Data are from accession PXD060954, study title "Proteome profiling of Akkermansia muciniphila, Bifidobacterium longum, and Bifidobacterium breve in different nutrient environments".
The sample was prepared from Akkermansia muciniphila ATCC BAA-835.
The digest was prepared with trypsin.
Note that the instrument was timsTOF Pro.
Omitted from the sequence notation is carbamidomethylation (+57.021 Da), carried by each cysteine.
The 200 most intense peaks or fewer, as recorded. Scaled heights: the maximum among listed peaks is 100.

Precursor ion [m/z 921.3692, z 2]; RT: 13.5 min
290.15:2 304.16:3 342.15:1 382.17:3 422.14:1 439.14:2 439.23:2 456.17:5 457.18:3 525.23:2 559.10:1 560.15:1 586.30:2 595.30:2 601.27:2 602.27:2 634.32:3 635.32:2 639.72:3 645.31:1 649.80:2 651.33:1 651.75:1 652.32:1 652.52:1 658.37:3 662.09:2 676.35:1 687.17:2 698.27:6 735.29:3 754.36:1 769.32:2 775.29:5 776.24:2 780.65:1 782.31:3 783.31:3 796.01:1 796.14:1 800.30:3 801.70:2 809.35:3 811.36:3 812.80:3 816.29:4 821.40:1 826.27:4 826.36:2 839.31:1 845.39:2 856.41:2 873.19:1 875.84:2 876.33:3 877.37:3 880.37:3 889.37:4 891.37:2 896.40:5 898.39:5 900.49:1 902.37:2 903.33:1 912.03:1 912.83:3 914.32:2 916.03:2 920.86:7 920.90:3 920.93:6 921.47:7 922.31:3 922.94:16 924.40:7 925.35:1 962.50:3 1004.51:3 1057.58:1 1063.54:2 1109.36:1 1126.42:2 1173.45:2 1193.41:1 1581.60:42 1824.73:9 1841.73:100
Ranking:
1) M(ox)LPNEDDDSCMTLER - 0.90
Matched intensity: 48%
Precursor neutral mass: 1840.724 Da
Stretches of unproven order: M1-L2, P3-E5, M11-L13, E14-R15
Annotation: 304.16 y2, 456.17 internal PNED, 457.18 internal PNED isotope, 601.27 b5, 698.27 b6-H2O, 782.31 y13-H2O 2+, 809.35 y6, 889.37 parent-CH4SO 2+, 896.40 y7, 1193.41 b10, 1581.60 y13, 1841.73 parent